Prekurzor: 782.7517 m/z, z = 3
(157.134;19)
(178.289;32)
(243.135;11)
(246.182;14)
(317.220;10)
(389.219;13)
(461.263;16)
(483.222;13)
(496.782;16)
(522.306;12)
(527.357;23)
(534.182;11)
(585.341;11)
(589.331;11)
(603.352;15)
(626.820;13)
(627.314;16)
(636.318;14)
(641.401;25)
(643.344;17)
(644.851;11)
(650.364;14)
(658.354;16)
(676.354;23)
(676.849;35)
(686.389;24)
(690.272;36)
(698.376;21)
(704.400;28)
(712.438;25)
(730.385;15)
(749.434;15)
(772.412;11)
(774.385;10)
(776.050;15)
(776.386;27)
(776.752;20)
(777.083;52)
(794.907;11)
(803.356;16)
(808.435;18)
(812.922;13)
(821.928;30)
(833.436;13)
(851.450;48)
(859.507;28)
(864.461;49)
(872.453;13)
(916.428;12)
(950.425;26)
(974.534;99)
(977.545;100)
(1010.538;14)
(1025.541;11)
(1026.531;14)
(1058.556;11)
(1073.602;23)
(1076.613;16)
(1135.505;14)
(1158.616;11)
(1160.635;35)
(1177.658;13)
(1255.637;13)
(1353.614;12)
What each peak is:
246.18,y2 +VK
317.22,y3 +A
527.36,y5 +PL
641.40,y6 +N
712.44,y7 +A
859.51,y8 +F
974.53,y9 +D
1073.60,y10 +V
1160.64,y11 +S
644.85,y12++ +Q
821.93,y16++
872.45,y17++ +T
389.22,b3 +QFL
603.35,b5 +TL
704.40,b6 +T
1058.56,b10
812.92,y16-H2O++
585.34,b5-H2O
686.39,b6-H2O
1255.64,b12-H2O
776.75,precursor-H2O+++
777.08,precursor-NH3+++
483.22,int PAGEQ
Call: QFLTLTPAGEQSVDFANPLAVK
Confidence: confident
Other candidates: n/a
Modifications: none
Molecular formula: C107H168N26O33
Intensity explained: 40%
Taxon: Escherichia coli

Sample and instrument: The sample analysed here came from Escherichia coli. Proteins were subjected to digestion with trypsin. Acquisition: HCD on Orbitrap Fusion Lumos.